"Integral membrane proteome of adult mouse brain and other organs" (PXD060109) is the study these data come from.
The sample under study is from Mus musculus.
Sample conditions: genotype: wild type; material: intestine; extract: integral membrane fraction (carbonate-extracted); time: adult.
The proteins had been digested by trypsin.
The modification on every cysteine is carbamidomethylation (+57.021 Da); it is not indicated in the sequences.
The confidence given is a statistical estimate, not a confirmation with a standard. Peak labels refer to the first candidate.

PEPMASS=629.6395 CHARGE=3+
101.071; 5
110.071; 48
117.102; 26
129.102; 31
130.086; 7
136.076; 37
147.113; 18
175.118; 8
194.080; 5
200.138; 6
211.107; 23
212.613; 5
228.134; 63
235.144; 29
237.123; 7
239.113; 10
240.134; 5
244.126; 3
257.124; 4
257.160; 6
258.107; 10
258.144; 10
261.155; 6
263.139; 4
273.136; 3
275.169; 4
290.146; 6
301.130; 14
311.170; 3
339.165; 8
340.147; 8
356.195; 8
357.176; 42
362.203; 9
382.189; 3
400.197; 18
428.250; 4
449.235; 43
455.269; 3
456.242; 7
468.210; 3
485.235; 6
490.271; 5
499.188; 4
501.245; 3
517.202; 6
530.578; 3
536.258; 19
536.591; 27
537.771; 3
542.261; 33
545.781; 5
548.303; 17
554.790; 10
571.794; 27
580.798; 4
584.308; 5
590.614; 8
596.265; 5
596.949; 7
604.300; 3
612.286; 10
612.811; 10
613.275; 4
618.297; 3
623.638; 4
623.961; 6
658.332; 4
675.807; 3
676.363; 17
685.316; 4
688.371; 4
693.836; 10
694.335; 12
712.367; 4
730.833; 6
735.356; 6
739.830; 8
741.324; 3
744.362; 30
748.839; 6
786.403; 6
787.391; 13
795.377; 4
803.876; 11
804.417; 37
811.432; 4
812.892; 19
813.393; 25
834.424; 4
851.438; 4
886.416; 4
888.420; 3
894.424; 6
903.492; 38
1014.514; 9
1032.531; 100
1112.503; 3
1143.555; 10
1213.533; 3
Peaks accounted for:
y1 147.113
y2 275.169
y5 688.371
y6 851.438
y7²⁺ 490.271
y8²⁺ 554.790
y10²⁺ 693.836
y11²⁺ 744.362
y12²⁺ 812.892
y12³⁺ 542.261
y13²⁺ 894.424
b2 263.139
b3 400.197
b4 501.245
y1-H2O 129.102
y1-NH3 130.086
y2-H2O 257.160
y2-NH3 258.144
y6-NH3 834.424
y8-H2O²⁺ 545.781
y10-NH3²⁺ 685.316
y11-H2O²⁺ 735.356
y12-H2O²⁺ 803.876
b3-H2O 382.189
a2 235.144
precursor-H2O³⁺ 623.638
precursor-NH3³⁺ 623.961
int. HTYD 517.202
immonium Q 101.071
immonium H 110.071
immonium Y 136.076
y10²⁺ M+1 694.335
y12²⁺ M+1 813.393
Rank 1: VYHTYDEKYRQEQK [almost certain]
Molecular formula: C84H123N23O27
Theoretical neutral mass: 1885.8959 Da
Explained intensity: 35%
Backbone bonds with an ion: 10 of 13
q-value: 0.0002
Protein: Lactase/phlorizin hydrolase (Lct, F8VPT3)
Order not shown by the fragments: Y5-D6, R10-E12
Another precursor seems to contribute: VQEVQQVSTNK, charge 2, m/z 630.33; its peaks: b2 228.134, y2 261.155, b3 357.176, y3 362.203, y4 449.235, b4 456.242, y5 548.303, b5 584.308, y6 676.363, b6 712.367, y7 804.417, b7 811.432, y8 903.492, y9 1032.531